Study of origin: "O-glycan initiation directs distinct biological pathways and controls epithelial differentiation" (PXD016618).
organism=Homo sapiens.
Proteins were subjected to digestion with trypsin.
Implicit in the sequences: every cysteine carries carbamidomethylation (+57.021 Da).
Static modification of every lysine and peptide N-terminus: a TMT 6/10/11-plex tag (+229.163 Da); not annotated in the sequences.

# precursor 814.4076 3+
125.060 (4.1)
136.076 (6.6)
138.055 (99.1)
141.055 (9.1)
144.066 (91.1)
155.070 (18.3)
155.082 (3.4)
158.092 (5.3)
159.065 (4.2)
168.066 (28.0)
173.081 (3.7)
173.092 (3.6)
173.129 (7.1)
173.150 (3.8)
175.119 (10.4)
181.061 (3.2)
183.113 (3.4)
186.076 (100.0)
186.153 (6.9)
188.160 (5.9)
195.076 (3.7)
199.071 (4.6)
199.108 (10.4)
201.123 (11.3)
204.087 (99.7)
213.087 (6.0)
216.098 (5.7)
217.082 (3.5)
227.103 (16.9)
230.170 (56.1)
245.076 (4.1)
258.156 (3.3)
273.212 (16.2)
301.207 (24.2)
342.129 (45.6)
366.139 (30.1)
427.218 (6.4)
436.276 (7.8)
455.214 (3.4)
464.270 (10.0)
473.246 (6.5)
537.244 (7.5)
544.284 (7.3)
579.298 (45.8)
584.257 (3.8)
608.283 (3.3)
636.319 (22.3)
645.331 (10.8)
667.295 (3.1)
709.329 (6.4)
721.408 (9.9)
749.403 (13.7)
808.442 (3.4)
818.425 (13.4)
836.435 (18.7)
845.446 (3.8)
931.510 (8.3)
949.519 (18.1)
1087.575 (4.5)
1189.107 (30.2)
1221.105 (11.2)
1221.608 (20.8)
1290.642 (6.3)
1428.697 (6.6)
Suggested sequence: AYDGLSLPEDIETVTASQM(+15.99)R
Confidence: 0.99
Mods: oxidation on M19
Theoretical neutral mass: 2440.1995 Da
Share of listed intensity explained: 42%
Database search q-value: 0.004
Protein match: Basement membrane-specific heparan sulfate proteoglycan core protein (HSPG2, P98160)
Location: 28-47
Species: Homo sapiens
Observed mass: 2440.201 Da
Order not shown by the fragments: P8-D10, I11-V14, S17-M19
Peak assignments: 175.12: y1+ | 537.24: y4+ | 608.28: y5+ | 709.33: y6+ | 301.21: b1+ | 464.27: b2+ | 579.30: b3+ | 636.32: b4+ | 749.40: b5+ | 836.44: b6+ | 949.52: b7+ | 1290.64: b10+ | 158.09: y1-NH3+ | 258.16: y2-CH4SO+ | 473.25: y4-CH4SO+ | 544.28: y5-CH4SO+ | 645.33: y6-CH4SO+ | 845.45: y8-CH4SO+ | 1087.58: y10-CH4SO+ | 1428.70: y13-CH4SO+ | 818.43: b6-H2O+ | 931.51: b7-H2O+ | 273.21: a1+ | 436.28: a2+ | 721.41: a5+ | 808.44: a6+ | 1221.11: parent++ | 342.13: int(PED) | 427.22: int(SLPE) | 455.21: int(LPED) | 584.26: int(PEDIE) | 136.08: Imm-Y | 230.17: intact tag | 1221.61: parent++ isotope